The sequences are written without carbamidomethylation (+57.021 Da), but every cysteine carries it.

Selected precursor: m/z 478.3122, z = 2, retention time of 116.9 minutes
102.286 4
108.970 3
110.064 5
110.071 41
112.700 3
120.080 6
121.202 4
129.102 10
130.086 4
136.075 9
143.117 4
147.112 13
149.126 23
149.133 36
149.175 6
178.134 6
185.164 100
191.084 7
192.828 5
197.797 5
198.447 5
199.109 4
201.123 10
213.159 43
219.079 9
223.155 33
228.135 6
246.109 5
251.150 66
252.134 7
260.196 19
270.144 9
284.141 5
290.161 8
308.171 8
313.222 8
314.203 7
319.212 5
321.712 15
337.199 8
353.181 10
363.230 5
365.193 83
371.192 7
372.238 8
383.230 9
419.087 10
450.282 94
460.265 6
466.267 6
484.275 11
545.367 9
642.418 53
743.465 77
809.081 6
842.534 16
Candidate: IVTPATILK (99%)
Modified residues: none; Calculated mass: 954.6114 Da; Error: -1.6 ppm; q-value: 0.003; Protein match: Branched-chain-amino-acid aminotransferase, cytosolic (BCAT1, P54687); Position in protein: 31-39; Organism: Homo sapiens; Precursor neutral mass: 954.610 Da
Explained peaks: y1-H2O (129.102); y1-NH3 (130.086); y1 (147.112); a2 (185.164); b2 (213.159); internal TPA-H2O (252.134); y2 (260.196); internal TPA (270.144); b3 (314.203); y6^2+ (321.712); y7-H2O^2+ (363.230); internal TPAT (371.192); y7^2+ (372.238); internal PATI (383.230); y5 (545.367); y6 (642.418); y7 (743.465); y8 (842.534)

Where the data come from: Sample species: Homo sapiens. Sample conditions: material: retinal pigment epithelium, organelle-enriched fraction; clinical group: early AMD (Minnesota Grading System stage 2). Digest: trypsin. Spectra were acquired on Orbitrap Fusion Lumos.